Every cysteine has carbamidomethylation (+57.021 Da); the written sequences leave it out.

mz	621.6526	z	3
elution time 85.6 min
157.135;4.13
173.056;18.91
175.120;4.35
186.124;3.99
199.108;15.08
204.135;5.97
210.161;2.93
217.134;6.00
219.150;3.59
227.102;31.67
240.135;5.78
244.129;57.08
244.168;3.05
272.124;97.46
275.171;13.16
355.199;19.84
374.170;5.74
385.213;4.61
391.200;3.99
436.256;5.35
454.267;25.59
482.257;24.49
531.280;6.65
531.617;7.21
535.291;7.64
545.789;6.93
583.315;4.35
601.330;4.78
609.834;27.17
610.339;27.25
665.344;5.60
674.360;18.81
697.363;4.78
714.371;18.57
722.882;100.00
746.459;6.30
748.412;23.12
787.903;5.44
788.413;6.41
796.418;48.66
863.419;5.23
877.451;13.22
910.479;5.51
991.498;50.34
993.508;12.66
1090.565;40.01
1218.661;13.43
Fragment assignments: b2 at 173.056, y2-H2O at 186.124, internal PE-CO at 199.108, y2 at 204.135, internal PE at 227.102, a3 at 244.129, b3 at 272.124, y3 at 275.171, internal PEK at 355.199, internal FPE at 374.170, internal PEKV at 454.267, y14(3+) at 531.280, y14(3+) 13C at 531.617, y5 at 535.291, y10(2+) at 545.789, y16(3+) at 583.315, y11-NH3(2+) at 601.330, y11(2+) at 609.834, y11(2+) 13C at 610.339, y12-H2O(2+) at 665.344, y12(2+) at 674.360, y13-NH3(2+) at 714.371, y13(2+) at 722.882, y7 at 748.412, y14-NH3(2+) at 787.903, y14(2+) at 796.418, y8 at 877.451, y9 at 991.498, y10 at 1090.565, y11 at 1218.661
Candidate sequences: {"DGVFPEKVNEGRPYAGK": "almost certain, 99%"}
Modifications: none
Calculated mass: 1861.9323 Da
Explained intensity: 87%
Order not shown by the fragments: G11-R12, P13-Y14, G16-K17

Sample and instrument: The proteins had been digested by trypsin. The mass spectrometer used for acquisition was Q Exactive HF.